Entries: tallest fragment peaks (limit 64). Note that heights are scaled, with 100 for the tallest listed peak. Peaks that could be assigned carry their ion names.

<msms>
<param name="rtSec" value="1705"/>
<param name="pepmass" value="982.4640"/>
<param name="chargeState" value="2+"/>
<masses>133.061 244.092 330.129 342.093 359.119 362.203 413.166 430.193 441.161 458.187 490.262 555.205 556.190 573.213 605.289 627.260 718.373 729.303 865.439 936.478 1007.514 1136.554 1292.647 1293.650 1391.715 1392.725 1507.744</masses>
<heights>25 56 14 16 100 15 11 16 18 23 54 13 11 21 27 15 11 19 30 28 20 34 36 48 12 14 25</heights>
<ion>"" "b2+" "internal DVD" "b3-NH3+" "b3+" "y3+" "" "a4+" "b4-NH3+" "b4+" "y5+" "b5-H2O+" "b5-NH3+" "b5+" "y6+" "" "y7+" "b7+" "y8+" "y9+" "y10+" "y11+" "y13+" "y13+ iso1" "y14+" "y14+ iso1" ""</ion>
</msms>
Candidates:
#1 DQDVDVGVEAAFLDGASQK (confidence 99%)
Modified residues: none
Elemental formula: C83H130N22O33
Monoisotopic mass: 1962.9171 Da
Precursor error: -1.8 ppm
Backbone bonds with an ion: 14 of 18
Measured neutral mass: 1962.913 Da

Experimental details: The sample: material: biological traces on historical clothing; extract: SDS-PAGE single band, trypsin digest. Digestion of the proteins employed trypsin. Instrument for these spectra: Orbitrap Astral.